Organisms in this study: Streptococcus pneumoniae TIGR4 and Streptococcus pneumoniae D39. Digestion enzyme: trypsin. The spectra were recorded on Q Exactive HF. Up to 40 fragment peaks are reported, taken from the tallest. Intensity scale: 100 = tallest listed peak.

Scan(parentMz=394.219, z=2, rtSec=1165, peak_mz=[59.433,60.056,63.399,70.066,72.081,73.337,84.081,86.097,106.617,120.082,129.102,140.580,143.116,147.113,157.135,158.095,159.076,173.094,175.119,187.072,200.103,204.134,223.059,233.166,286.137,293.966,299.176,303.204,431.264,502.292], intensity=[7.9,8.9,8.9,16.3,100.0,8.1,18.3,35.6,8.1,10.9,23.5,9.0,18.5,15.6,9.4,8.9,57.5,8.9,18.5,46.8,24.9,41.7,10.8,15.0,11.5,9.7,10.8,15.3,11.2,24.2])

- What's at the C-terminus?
  It is lysine (K).

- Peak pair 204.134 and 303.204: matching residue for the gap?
  It works out to 99.070, which fits valine (V) (residue mass 99.068).

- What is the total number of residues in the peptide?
  A total of 9 residues.

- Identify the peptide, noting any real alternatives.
  - DAVAGAVGK (confidence 99%)

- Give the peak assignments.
  y1 147.113, y2 204.134, y3 303.204, y5 431.264, y6 502.292, b2 187.072, b3 286.137, y1-H2O 129.102, a2 159.076, int AGA 200.103, imm V 72.081, imm K-NH3 84.081

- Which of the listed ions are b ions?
  b2 and b3.

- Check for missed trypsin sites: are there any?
  Zero missed sites.

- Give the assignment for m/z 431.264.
  At m/z 431.264 the ion is y5, which denotes the last 5 residues (GAVGK), charge 1+.

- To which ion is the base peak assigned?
  Assignment for m/z 72.081: imm V, i.e. the immonium ion of valine.